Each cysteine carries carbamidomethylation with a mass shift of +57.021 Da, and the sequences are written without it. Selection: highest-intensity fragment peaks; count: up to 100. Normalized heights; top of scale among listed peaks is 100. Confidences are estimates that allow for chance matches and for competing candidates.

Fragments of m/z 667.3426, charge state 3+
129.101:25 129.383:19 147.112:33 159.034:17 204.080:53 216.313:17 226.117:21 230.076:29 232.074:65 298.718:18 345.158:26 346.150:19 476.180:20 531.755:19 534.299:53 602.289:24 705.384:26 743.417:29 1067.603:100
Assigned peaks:
y1 147.112
y6 743.417
y9 1067.603
y9^2 534.299
y12^2 705.384
b2 232.074
b3 345.158
y1-H2O 129.101
a2 204.080
int(PQ) 226.117
int(ND) 230.076
int(M(ox)VND) 476.180
Putative peptide: CAIM(ox)VNDIPQVHQIFAK, 90%
Mods: oxidation on M4
Calculated mass: 1999.0019 Da
Error: +2.0 ppm
Explained intensity: 78%
Cleavages seen: 6 of 16
Source protein: 26S proteasome non-ATPase regulatory subunit 2 (rpn-1, Q9GZH5)
Measured neutral mass: 1999.006 Da
Order not shown by the fragments: C1-A2, M4-V5, N6-I8, P9-V11, H12-A16

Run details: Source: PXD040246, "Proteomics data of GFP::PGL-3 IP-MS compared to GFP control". Sample source (organism): Caenorhabditis elegans. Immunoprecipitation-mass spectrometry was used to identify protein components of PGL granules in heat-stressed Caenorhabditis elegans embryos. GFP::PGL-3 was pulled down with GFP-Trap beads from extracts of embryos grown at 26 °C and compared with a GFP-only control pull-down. Experimental condition: material: embryos; treatment: heat stress (26 °C); extract: GFP-Trap immunoprecipitation. Digestion of the proteins employed trypsin. The measurements used Orbitrap Exploris 480 as the mass spectrometer and HCD for fragmentation.